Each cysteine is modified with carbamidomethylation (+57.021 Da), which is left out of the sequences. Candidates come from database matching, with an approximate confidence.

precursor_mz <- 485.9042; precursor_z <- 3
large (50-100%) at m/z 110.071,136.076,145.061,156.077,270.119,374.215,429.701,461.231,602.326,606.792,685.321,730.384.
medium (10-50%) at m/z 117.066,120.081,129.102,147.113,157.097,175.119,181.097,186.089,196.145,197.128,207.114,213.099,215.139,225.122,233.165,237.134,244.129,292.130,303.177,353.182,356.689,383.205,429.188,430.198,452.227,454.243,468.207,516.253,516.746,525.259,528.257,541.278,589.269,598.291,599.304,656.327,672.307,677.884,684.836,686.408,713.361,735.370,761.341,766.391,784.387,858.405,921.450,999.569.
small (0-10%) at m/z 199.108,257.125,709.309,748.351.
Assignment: SGVYQHVSGSALGGH
Probability: 99%
PTMs: none
Explained intensity: 65%
Bond coverage: 14 of 14
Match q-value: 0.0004
Precursor neutral mass: 1454.691 Da
Residues whose order the peaks leave open: none
Assignments: 156.077 is y1, 213.099 is y2, 270.119 is y3, 383.205 is y4, 454.243 is y5, 541.278 is y6, 598.291 is y7, 685.321 is y8, 784.387 is y9, 921.450 is y10, 461.231 is y10 2+, 525.259 is y11 2+, 606.792 is y12 2+, 656.327 is y13 2+, 684.836 is y14 2+, 145.061 is b2, 244.129 is b3, 672.307 is b6, 858.405 is b8, 429.701 is b8 2+, 766.391 is y9-H2O, 452.227 is y10-H2O 2+, 516.253 is y11-H2O 2+, 516.746 is y11-NH3 2+, 528.257 is b11-H2O 2+, 117.066 is a2, 129.102 is internal-GV-CO, 157.097 is internal-GV, 237.134 is internal-HV, 292.130 is internal-YQ, 429.188 is internal-YQH, 110.071 is Imm-H, 136.076 is Imm-Y

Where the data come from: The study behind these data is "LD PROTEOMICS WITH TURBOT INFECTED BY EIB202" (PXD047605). Sample origin: Scophthalmus maximus. Recorded for this sample: material: liver lipid droplets; time: 48 hours post-injection; treatment: PBS injection (control). Digestion of the proteins employed trypsin. Run on Q Exactive HF, fragmented with HCD.